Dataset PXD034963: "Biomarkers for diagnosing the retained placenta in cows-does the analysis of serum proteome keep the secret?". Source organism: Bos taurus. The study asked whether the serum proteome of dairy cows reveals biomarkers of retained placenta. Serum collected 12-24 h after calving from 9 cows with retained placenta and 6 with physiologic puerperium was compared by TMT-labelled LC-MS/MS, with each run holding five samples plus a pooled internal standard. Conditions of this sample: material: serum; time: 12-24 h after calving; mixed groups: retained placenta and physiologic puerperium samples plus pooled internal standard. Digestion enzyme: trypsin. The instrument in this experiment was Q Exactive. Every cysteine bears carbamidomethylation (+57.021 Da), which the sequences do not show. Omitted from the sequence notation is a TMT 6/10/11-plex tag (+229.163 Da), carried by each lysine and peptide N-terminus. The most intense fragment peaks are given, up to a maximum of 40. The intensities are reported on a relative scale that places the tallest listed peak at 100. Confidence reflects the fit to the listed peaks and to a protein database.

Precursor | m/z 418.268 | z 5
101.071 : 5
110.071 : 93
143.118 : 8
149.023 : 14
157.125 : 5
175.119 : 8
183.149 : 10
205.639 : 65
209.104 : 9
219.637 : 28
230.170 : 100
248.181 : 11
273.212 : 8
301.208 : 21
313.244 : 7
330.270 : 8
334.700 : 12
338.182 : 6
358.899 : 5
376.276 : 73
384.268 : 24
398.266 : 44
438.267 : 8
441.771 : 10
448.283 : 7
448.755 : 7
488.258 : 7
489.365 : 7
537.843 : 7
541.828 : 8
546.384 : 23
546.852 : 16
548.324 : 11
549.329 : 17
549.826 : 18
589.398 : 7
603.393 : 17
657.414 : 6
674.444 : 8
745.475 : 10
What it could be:
- AHKPLSIHAQGIK (99%)
Modified residues: only the fixed ones; Cleavages seen: 11 of 12; From protein: Coagulation factor V (F5, Q28107); Position in protein: 106-118
Fragment ions:
Imm-Q: 101.071
Imm-H: 110.071
internal HA: 209.104
b2++: 219.637
whole tag: 230.170
a1: 273.212
b1: 301.208
internal SIH: 338.182
y1: 376.276
b3++: 398.266
b2: 438.267
y6++: 441.771
b8+++: 448.283
y2: 489.365
b6-H2O++: 537.843
y8++: 541.828
y3: 546.384
b6++: 546.852
internal PLSIH: 548.324
b7++: 603.393
y4-NH3: 657.414
y4: 674.444
y5: 745.475